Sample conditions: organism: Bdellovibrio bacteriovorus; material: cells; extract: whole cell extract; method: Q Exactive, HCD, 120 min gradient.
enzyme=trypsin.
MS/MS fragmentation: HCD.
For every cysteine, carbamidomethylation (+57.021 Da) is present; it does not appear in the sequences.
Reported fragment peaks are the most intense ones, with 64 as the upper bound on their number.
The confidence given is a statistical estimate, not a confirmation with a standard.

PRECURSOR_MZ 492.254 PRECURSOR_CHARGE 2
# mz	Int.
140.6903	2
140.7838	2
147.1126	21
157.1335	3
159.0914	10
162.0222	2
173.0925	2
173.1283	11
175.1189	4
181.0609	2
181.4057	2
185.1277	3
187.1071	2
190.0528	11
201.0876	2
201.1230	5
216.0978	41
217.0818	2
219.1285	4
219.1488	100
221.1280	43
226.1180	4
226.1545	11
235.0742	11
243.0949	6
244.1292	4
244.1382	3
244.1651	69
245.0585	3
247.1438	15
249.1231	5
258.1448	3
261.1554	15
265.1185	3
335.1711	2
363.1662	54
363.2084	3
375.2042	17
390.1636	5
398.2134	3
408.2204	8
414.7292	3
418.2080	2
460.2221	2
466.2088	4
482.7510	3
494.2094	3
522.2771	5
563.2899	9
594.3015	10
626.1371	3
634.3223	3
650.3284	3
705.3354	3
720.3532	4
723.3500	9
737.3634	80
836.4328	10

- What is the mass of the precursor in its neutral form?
  Result 982.493 Da; calc: (m/z − 1.00728) × 2.

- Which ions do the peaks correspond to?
  147.11 = y1, 244.17 = y2, 375.20 = y3, 522.28 = y4, 650.33 = y5, 737.36 = y6, 836.43 = y7, 247.14 = b2, 226.15 = y2-H2O, 219.15 = a2, 187.11 = int. VS, 216.10 = int. SQ, 363.17 = int. SQF, 494.21 = int. SQFM

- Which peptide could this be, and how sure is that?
  FVSQFMPK
Match probability: 99%

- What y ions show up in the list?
  y1, y2, y3, y4, y5, y6 and y7.

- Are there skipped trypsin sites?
  There are none.